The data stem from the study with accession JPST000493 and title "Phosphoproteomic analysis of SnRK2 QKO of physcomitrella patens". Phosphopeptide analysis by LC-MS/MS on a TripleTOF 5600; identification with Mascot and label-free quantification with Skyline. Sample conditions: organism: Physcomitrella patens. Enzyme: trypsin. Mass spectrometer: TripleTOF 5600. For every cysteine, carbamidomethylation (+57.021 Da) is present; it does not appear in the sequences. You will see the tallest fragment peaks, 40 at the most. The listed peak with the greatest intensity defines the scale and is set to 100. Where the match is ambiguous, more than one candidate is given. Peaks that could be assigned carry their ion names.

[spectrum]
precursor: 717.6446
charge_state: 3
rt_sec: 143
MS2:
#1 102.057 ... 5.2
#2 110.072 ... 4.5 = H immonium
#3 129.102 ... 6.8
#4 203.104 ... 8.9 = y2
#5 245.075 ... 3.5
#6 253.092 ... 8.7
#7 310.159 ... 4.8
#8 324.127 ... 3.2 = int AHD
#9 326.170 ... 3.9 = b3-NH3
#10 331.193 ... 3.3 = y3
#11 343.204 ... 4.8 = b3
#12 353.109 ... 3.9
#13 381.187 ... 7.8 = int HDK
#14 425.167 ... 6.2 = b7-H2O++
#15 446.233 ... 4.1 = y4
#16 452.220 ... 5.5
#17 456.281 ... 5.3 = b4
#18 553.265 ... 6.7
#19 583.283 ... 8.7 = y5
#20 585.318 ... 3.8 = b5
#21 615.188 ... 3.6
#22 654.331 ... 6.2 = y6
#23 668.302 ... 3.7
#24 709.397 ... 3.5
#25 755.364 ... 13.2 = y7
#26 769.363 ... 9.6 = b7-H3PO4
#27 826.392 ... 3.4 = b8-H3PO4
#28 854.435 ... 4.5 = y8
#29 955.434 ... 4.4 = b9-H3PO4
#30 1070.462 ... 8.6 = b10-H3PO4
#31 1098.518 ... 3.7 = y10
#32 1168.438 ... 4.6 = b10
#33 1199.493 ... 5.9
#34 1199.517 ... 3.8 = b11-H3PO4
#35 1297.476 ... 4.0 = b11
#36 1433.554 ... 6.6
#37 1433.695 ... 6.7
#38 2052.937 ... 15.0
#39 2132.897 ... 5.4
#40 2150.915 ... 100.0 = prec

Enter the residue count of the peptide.
19 residues.

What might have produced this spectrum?
KVDLES[Phospho]DGEDEVTAHDKPS [confident, 99%]

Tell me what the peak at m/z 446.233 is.
The ion observed at m/z 446.233 is y4. It represents the last 4 residues (DKPS), charge 1+.

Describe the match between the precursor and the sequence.
The mass error is +3.1 ppm, as the calculated m/z is 717.6424.

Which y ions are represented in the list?
y2, y3, y4, y5, y6, y7, y8 and y10.